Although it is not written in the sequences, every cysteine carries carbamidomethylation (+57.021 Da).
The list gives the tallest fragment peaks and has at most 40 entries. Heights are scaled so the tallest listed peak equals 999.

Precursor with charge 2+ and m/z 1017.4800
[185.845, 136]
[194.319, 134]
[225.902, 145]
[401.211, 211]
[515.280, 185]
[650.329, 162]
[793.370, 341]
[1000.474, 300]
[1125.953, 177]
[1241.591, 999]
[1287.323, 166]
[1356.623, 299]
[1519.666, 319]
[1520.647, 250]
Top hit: KTDAVYDPAEYDKHPER
How sure: good
Mods: none; Elemental formula: C89H132N24O31; Calculated monoisotopic mass: 2032.9490 Da; Precursor mass error: -1.8 ppm; Neutral mass: 2032.945 Da
Peak identities: 401.211 = y3, 515.280 = b5, 793.370 = b7, 1241.591 = y10, 1356.623 = y11, 1519.666 = y12

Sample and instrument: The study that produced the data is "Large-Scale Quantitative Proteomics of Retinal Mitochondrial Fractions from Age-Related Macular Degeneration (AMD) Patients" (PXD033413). The biological material was derived from Homo sapiens. The sample: material: retinal pigment epithelium, organelle-enriched fraction; clinical group: no AMD (Minnesota Grading System stage 1). The protein sample was treated with trypsin for digestion. The spectra were recorded on Orbitrap Fusion Lumos.